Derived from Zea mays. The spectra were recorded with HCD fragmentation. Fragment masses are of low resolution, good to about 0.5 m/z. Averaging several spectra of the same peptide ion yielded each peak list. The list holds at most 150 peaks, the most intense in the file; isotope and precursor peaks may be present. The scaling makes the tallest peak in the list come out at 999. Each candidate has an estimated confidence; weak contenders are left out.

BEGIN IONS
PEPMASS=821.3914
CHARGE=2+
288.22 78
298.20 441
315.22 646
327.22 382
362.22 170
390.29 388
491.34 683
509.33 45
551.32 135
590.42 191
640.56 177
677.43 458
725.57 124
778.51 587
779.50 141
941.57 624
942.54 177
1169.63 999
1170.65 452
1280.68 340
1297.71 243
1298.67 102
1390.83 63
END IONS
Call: GTWQIDYTSVTGGEK, 99%
Modified residues: none | Chemical formula: C72H108N18O26 | Calculated mass: 1640.7682 Da | Explained intensity: 86% | Bonds covered: 8 of 14 | Stretches of unproven order: G1-W3, I5-D6, G12-K15
Peak identities: 390.29 y4+, 491.34 y5+, 590.42 y6+, 677.43 y7+, 778.51 y8+, 941.57 y9+, 1169.63 y11+, 1297.71 y12+, 315.22 y3-H2O+, 1280.68 y12-NH3+, 640.56 y12-H2O++, 327.22 b3-H2O+, 779.50 y8+ isotope, 942.54 y9+ isotope, 1170.65 y11+ isotope, 1298.67 y12+ isotope